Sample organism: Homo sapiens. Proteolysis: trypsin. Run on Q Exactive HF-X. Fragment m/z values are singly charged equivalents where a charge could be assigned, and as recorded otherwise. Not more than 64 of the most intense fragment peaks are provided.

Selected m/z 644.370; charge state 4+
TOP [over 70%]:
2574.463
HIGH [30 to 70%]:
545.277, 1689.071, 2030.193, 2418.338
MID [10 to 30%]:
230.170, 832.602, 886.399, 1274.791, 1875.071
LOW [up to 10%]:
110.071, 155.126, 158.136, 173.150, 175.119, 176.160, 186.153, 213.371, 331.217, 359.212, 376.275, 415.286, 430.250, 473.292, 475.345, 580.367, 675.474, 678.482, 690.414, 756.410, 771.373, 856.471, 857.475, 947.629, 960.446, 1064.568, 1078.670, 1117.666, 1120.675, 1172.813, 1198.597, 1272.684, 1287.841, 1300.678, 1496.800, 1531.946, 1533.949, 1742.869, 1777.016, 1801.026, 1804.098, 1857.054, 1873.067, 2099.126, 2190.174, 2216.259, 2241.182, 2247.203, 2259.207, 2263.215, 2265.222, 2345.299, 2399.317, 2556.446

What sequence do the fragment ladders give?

The precursor at m/z 644.370, charge 4+, has a neutral mass of 2573.451 Da.

We read the y series from the C-terminus, starting from water plus a proton (19.018):
y1 376.275: +357.257 = K(+229.16)
y2 475.345: +99.070 = V
y3 832.602: +357.257 = K(+229.16)
y4 947.629: +115.027 = D
y5 1078.670: +131.041 = M
y7 1274.791: +196.121 = a gap, perhaps P + V
y9 1689.071: +414.280 = a gap, perhaps G + K(+229.16)
y10 1804.098: +115.027 = D
y12 2030.193: +226.095 = a gap, perhaps E + P
y(n) 2216.259: +186.066 = a gap, perhaps W, or A + D, or E + G
Delta (MH+ - last y): 358.20 = E with the terminal +229.16

b series, read from the N-terminus, beginning at a proton (1.007):
b1 359.212: +358.205 = E with the terminal +229.16
b2 430.250: +71.038 = A
b3 545.277: +115.027 = D
b5 771.373: +226.096 = a gap, perhaps E + P
b6 886.399: +115.026 = D
b8 1300.678: +414.279 = a gap, perhaps G + K(+229.16)
b10 1496.800: +196.122 = a gap, perhaps P + V
b12 1742.869: +246.069 = a gap, perhaps D + M
The whole peptide (MH+ - H2O) lies 813.58 above the last b ion, matching a gap that this step does not resolve

What the steps support is (tmt)-EAD(226.096 Da)D(414.279 Da)(196.122 Da)MDK(tmt)VK(tmt); they leave the rest open.

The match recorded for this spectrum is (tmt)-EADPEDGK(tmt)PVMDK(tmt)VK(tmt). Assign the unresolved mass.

Gap 226.096 -> PE (226.095)
Gap 414.279 -> GK(tmt) (414.279)
Gap 196.122 -> PV (196.121)
Calculated mass 2573.455 Da; observed 2573.451 Da.

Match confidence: 99%
What each peak is: 376.275 (y1); 475.345 (y2); 832.602 (y3); 947.629 (y4); 1078.670 (y5); 1274.791 (y7); 1689.071 (y9); 1804.098 (y10); 2030.193 (y12); 2216.259 (y14); 359.212 (b1); 430.250 (b2); 545.277 (b3); 771.373 (b5); 886.399 (b6); 1300.678 (b8); 1496.800 (b10); 1742.869 (b12); 580.367 (y6-H2O++); 331.217 (a1); 1272.684 (a8); 2574.463 (parent); 415.286 (int GK(tmt)); 473.292 (int DK(tmt)); 756.410 (int PEDGK(tmt)); 230.170 (cleaved tag)